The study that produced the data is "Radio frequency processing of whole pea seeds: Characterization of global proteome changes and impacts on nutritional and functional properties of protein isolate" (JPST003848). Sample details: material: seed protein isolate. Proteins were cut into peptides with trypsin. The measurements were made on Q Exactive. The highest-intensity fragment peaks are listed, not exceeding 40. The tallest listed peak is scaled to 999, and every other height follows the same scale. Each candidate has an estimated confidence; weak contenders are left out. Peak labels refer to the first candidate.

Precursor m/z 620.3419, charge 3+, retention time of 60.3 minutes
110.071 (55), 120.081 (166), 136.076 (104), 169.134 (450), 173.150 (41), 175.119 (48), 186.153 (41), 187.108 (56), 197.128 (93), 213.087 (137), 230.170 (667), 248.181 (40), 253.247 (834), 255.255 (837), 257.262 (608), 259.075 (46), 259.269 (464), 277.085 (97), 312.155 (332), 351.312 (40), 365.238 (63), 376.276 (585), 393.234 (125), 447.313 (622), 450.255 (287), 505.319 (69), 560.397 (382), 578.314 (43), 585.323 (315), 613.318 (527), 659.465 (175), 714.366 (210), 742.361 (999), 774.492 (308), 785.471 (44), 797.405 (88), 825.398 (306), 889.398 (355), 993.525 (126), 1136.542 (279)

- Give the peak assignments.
  y1 +K[+229.1629] at 376.276, y2 +A at 447.313, y3 +L at 560.397, y4 +V at 659.465, y5 +D at 774.492, b1 +[+229.1629]-Y at 393.234, b2 +G at 450.255, b3 +Y at 613.318, b4 +E at 742.361, b5 +M[+15.9949] at 889.398, b5-CH4SO at 825.398, b8-CH4SO at 1136.542, a1 at 365.238, a3 at 585.323, a4 at 714.366, PV-CO internal at 169.134, PV internal at 197.128, EM[+15.9949]-H2O internal at 259.075, EM[+15.9949] internal at 277.085, PVD internal at 312.155, immonium Y at 136.076, cleaved tag at 230.170

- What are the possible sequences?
  [+229.1629]-YGYEM[+15.9949]PVDVLAK[+229.1629]
Probability correct: 99%

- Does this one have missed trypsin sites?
  No, none.

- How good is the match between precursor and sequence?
  The mass error is +4.6 ppm, as the calculated m/z is 620.3390.